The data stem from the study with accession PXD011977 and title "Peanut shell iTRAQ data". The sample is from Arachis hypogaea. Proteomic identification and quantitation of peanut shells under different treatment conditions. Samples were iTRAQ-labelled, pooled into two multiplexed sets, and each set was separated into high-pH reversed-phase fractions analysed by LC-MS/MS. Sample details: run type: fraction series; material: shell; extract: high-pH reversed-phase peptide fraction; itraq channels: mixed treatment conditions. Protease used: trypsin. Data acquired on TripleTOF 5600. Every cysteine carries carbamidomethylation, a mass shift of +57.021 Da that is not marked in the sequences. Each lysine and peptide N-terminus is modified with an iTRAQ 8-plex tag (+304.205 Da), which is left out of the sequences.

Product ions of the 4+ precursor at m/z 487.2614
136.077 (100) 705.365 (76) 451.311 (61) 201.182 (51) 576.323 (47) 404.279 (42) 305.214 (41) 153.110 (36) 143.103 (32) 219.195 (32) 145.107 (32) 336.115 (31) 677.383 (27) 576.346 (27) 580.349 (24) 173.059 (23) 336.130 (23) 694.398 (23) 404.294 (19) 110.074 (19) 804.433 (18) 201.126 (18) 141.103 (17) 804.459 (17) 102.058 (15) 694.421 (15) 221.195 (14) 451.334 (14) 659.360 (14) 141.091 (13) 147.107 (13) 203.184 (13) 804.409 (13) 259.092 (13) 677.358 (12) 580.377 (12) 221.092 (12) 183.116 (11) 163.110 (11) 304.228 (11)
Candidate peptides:
1) VGDEVYGDINEK, probability 0.99
PTMs: only the fixed ones; Elemental formula: C71[13C]14H136N20[15N]2O29; Bond coverage: 7 of 11; Protein match: Enoyl reductase (ER) domain-containing protein (Ahy_A06g029967, A0A445CUR8)
Assigned peaks:
| m/z | ion |
|---|---|
| 451.311 | y(1) +K |
| 580.349 | y(2) +E |
| 694.398 | y(3) +N |
| 404.279 | b(1) +V |
| 576.323 | b(3) +GD |
| 705.365 | b(4) +E |
| 804.433 | b(5) +V |
| 677.383 | y(3)-17 |
| 221.092 | YG internal |
| 336.115 | YGD internal |
| 136.077 | immonium Y |